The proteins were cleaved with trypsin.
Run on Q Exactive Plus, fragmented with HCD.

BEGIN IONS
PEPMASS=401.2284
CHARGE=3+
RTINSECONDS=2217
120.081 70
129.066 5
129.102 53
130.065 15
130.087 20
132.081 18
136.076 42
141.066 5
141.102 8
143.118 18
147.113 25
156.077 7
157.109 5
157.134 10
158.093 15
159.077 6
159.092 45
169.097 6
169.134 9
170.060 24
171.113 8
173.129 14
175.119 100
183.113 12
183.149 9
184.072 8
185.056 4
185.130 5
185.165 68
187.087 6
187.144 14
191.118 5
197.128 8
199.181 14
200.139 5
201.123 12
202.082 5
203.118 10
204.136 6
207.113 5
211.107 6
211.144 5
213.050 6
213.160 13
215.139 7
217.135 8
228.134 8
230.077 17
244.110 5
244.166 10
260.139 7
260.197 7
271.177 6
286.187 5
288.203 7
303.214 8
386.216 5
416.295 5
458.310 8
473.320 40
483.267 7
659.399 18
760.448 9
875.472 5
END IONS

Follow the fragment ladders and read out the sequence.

For precursor m/z 401.2284 and charge 3+: neutral mass 1200.663 Da.

y series | from C-terminus | start H2O + H+ (19.018):
y1 175.119: +156.101 = R
y2 303.214: +128.095 = K
y3 416.295: +113.081 = L/I
y4 473.320: +57.025 = G
y5 659.399: +186.079 = W
y6 760.448: +101.049 = T
y7 875.472: +115.024 = D
Interval from the last y ion to the full peptide (MH+): 326.20 = an open gap

That gives {326.20}DTWGLKR; these steps do not settle the rest. L stands for leucine or isoleucine, which have the same mass.

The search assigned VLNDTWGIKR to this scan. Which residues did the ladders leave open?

326.20 = VLN (calculated 326.195)
The peptide's calculated mass is 1200.662 Da.

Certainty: high
Labelled peaks:
  175.119 y1
  303.214 y2
  416.295 y3
  473.320 y4
  659.399 y5
  760.448 y6
  875.472 y7
  213.160 b2
  157.109 y1-H2O
  158.093 y1-NH3
  286.187 y2-NH3
  200.139 y3-NH3²⁺
  185.165 a2
  159.092 immonium W